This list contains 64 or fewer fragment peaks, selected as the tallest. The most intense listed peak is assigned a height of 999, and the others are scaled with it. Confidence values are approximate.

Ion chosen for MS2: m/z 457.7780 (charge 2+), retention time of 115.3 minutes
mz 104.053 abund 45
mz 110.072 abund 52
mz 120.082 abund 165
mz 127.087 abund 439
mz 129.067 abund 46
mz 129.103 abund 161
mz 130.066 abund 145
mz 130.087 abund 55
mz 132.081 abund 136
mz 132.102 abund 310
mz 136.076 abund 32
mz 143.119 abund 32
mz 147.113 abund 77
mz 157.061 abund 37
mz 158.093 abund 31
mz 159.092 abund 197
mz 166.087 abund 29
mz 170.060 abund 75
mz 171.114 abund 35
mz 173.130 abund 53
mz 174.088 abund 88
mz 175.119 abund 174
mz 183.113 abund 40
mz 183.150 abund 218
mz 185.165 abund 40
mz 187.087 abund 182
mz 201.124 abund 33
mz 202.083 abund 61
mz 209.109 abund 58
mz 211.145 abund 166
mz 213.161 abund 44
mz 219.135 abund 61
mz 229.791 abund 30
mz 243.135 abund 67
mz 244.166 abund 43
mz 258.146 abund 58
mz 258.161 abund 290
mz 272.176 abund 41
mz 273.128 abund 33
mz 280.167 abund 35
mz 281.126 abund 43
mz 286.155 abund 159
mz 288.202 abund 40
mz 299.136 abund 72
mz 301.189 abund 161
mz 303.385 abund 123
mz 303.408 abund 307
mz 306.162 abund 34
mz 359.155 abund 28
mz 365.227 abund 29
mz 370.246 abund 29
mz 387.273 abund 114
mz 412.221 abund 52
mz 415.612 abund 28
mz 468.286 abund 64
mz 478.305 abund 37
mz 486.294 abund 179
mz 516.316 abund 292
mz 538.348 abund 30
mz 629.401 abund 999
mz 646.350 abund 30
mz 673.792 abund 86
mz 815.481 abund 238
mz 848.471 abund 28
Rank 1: VWLEVLR
Estimated probability: 0.99
Other candidates: none
Monoisotopic mass: 913.5385 Da; Mass error: +3.2 ppm; Explained intensity: 36%; Precursor neutral mass: 913.541 Da; Residues whose order the peaks leave open: none
What each peak is:
629.401	y5
516.316	y4
258.161	a2
815.481	y6
159.092	immonium W
175.119	y1
286.155	b2
387.273	y3
288.202	y2
158.093	y1-NH3
370.246	y3-NH3

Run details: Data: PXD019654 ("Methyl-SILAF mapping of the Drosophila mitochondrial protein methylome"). The sample originates from Drosophila melanogaster. The peptides come from proteins digested with trypsin. Fragment ions were generated by HCD.